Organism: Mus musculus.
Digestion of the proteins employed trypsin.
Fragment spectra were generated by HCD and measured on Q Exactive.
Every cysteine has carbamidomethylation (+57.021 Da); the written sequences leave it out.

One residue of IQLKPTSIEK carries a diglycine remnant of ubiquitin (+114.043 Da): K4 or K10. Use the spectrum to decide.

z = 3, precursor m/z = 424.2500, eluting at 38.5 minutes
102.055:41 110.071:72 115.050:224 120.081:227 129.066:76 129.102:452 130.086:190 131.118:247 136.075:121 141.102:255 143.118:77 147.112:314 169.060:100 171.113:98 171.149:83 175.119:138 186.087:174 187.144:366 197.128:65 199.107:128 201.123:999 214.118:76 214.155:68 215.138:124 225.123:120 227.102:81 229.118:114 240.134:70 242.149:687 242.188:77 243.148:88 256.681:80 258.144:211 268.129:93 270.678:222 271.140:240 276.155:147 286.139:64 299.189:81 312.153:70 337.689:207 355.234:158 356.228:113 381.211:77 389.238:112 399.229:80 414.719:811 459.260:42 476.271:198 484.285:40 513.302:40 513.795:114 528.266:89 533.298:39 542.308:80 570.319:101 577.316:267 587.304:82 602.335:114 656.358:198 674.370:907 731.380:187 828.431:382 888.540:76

y1+ at 147.112, y5+ at 577.316 and y6+ at 674.370 can be explained by K4 but not by K10. The residue carrying it is K4: IQLK[+114.0429]PTSIEK.

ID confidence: secure
Ion assignments: 102.06 (imm. E); 129.10 (y1-H2O+); 130.09 (y1-NH3+); 147.11 (y1+); 214.16 (a2+); 225.12 (b2-NH3+); 242.15 (b2+); 258.14 (y2-H2O+); 268.13 (int(PTS-H2O)); 276.16 (y2+); 286.14 (int(PTS)); 299.19 (b4++); 337.69 (y6++); 355.23 (b3+); 389.24 (y3+); 476.27 (y4+); 484.29 (int(QLK[+114.0429])); 528.27 (int(PTSIE)); 570.32 (y9-H2O++); 577.32 (y5+); 656.36 (y6-H2O+); 674.37 (y6+)